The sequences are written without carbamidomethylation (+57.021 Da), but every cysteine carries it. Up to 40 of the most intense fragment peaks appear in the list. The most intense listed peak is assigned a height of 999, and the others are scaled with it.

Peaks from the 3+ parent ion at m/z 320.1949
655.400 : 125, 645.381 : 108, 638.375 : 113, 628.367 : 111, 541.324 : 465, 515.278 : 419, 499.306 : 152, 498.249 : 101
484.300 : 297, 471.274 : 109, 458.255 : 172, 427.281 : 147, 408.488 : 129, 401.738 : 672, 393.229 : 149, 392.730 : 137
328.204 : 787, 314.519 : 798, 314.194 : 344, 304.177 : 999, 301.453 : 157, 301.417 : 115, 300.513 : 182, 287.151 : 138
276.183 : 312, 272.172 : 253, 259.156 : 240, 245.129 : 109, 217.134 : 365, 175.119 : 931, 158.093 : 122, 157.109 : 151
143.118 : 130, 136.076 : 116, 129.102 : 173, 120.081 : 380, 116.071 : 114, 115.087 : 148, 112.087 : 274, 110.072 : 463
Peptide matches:
  RFPGGIRR [0.99]
Modifications: none; Chemical formula: C42H71N17O9; Precursor error: +0.8 ppm; Backbone bonds with an ion: 5 of 7; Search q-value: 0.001; From protein: Alpha-galactosidase (GLA, A0A9L0SJG7); Residues: 116-123; Observed mass: 957.563 Da; Stretches of unproven order: P3-G4, I6-R7
Annotation:
112.087  Imm-R-NH3
120.081  Imm-F
157.109  y1-H2O+
158.093  y1-NH3+
175.119  y1+
217.134  int(FP-CO)
245.129  int(FP)
276.183  a2+
287.151  b2-NH3+
304.177  b2+
314.194  precursor-H2O+++
314.519  precursor-NH3+++
328.204  y6++
392.730  b7++
393.229  y7-NH3++
401.738  y7++
427.281  y3-NH3+
458.255  b4+
484.300  y4-NH3+
498.249  b5-NH3+
515.278  b5+
541.324  y5-NH3+
638.375  y6-NH3+
655.400  y6+

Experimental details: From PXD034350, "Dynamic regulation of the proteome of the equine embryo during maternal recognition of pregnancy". The specimen is from Equus caballus. Embryo samples concentrated on 10K Amicon filters, short SDS-PAGE, in-gel reduction, alkylation, LysC and trypsin digestion; nano-LC on a 50 cm C18 EasySpray column coupled to a Q Exactive HF-X, data-dependent acquisition, MaxQuant analysis. Recorded for this sample: material: embryo (conceptus). Digestion protease: trypsin. Fragment ions were generated by HCD.